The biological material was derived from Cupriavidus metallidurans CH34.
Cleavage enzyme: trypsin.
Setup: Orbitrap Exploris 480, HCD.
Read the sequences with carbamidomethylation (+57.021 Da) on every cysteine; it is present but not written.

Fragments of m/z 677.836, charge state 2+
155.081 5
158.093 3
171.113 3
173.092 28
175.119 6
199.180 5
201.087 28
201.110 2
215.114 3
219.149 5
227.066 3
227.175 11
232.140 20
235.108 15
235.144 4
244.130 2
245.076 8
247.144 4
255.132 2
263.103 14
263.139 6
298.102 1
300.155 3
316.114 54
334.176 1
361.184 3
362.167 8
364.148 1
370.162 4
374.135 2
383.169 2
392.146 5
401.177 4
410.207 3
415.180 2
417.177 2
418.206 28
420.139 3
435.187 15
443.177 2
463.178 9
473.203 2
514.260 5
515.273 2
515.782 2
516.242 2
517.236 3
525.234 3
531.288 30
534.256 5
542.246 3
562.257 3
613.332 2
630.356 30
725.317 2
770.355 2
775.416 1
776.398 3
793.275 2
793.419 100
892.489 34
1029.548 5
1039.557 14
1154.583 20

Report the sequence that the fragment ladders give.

For the precursor at m/z 677.836 in charge state 2+, the neutral mass is 1353.657 Da.

From the C-terminus, the y series, with water plus one proton (19.018) as its origin:
y1 175.119: +156.101 = R
y2 232.140: +57.021 = G
y3 361.184: +129.044 = E
y4 418.206: +57.022 = G
y5 531.288: +113.082 = L/I
y6 630.356: +99.068 = V
y7 793.419: +163.063 = Y
y8 892.489: +99.070 = V
y9 1039.557: +147.068 = F
y10 1154.583: +115.026 = D
Last y -> MH+ (whole peptide): 200.08 = a gap (could be A + E, in either order)

Take a proton (1.007) as the start and read the b series from the N-terminus:
b2 201.087: +200.080 = a gap (could be A + E, in either order)
b3 316.114: +115.027 = D
b4 463.178: +147.064 = F
b6 725.317: +262.139 = a gap (could be V + Y, in either order)

What the steps support is [200.080 Da]DFVYVLGEGR; they leave the rest open. L is written for L/I.

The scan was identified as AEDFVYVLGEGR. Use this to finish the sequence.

200.080 = AE (calculated 200.080)
Peptide mass: 1353.656 Da (calculated).

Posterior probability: 0.99
Ion assignments:
m/z 158.093: y1-17
m/z 171.113: int. LG
m/z 173.092: a2
m/z 175.119: y1
m/z 201.087: b2
m/z 215.114: y2-17
m/z 219.149: int. FV-28
m/z 227.066: int. ED-18
m/z 232.140: y2
m/z 235.108: int. DF-28
m/z 235.144: int. VY-28
m/z 245.076: int. ED
m/z 247.144: int. FV
m/z 263.103: int. DF
m/z 263.139: int. VY
m/z 298.102: b3-18
m/z 300.155: int. LGE
m/z 316.114: b3
m/z 361.184: y3
m/z 374.135: int. EDF-18
m/z 392.146: int. EDF
m/z 401.177: y4-17
m/z 410.207: int. FVY
m/z 418.206: y4
m/z 435.187: a4
m/z 463.178: b4
m/z 514.260: y5-17
m/z 525.234: int. DFVY
m/z 531.288: y5
m/z 613.332: y6-17
m/z 630.356: y6
m/z 725.317: b6
m/z 775.416: y7-18
m/z 776.398: y7-17
m/z 793.419: y7
m/z 892.489: y8
m/z 1039.557: y9
m/z 1154.583: y10